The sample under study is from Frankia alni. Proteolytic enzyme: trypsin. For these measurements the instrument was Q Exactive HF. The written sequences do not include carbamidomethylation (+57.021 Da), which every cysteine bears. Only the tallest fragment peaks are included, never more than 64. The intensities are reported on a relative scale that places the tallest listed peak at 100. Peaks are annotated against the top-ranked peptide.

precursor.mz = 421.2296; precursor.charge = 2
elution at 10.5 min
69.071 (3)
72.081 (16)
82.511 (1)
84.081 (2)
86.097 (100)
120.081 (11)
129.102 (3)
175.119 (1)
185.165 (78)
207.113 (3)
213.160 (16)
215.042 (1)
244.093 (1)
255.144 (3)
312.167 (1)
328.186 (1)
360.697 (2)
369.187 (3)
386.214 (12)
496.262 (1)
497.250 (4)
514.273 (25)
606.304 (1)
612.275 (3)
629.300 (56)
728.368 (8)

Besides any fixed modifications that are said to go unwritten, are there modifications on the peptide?
None.

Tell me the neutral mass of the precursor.
It is 840.445 Da, since (m/z − 1.00728) × 2 gives that value.

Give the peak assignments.
72.081  imm V
86.097  imm L/I
175.119  y1
185.165  a2
213.160  b2
244.093  DQ internal
255.144  y2-NH3
312.167  y3-NH3
328.186  b3
369.187  y4-NH3
386.214  y4
497.250  y5-NH3
514.273  y5
612.275  y6-NH3
629.300  y6
728.368  y7

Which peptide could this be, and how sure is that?
IVDQGGPR
Certainty: near certain, 99%

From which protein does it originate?
Transcriptional regulator (FRAAL0711, Q0RSS5), residues 131 to 138.